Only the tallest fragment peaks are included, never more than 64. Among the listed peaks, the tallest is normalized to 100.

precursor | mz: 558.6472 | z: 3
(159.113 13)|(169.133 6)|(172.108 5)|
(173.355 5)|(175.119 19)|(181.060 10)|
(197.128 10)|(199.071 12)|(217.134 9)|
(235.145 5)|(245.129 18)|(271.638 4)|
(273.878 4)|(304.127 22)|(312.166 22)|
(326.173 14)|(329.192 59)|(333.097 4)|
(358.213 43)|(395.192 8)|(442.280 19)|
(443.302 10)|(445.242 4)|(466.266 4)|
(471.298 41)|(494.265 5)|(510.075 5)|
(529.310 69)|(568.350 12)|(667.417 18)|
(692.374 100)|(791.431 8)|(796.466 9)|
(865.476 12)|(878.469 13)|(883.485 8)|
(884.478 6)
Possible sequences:
  PFLLPVESVYSIPGR | 99%
Modifications: none
Chemical formula: C80H124N18O21
Monoisotopic mass: 1672.9188 Da
Mass error: +0.6 ppm
Matched intensity: 81%
Bonds covered: 12 of 14
Species: Bos taurus
Neutral mass: 1672.920 Da
Peak identities:
(159.113 13) "n/a"|(169.133 6) "int. PV-CO"|(172.108 5) "n/a"|
(173.355 5) "n/a"|(175.119 19) "y1"|(181.060 10) "n/a"|
(197.128 10) "int. PV"|(199.071 12) "n/a"|(217.134 9) "a2"|
(235.145 5) "n/a"|(245.129 18) "b2"|(271.638 4) "n/a"|
(273.878 4) "n/a"|(304.127 22) "n/a"|(312.166 22) "y3-NH3"|
(326.173 14) "int. PVE"|(329.192 59) "y3"|(333.097 4) "n/a"|
(358.213 43) "b3"|(395.192 8) "n/a"|(442.280 19) "y4"|
(443.302 10) "a4"|(445.242 4) "n/a"|(466.266 4) "n/a"|
(471.298 41) "b4"|(494.265 5) "n/a"|(510.075 5) "n/a"|
(529.310 69) "y5"|(568.350 12) "b5"|(667.417 18) "b6"|
(692.374 100) "y6"|(791.431 8) "y7"|(796.466 9) "b7"|
(865.476 12) "b8-H2O"|(878.469 13) "y8"|(883.485 8) "b8"|
(884.478 6) "n/a"

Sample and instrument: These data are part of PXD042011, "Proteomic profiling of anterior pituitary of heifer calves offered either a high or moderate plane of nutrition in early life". Sample origin: Bos taurus. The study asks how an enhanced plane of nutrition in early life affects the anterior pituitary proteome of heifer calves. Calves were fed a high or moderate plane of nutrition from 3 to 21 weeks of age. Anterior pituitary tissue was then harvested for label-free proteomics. The sample: material: anterior pituitary; time: 21 weeks of age. Digest: trypsin. Data were collected with HCD fragmentation on Q Exactive HF.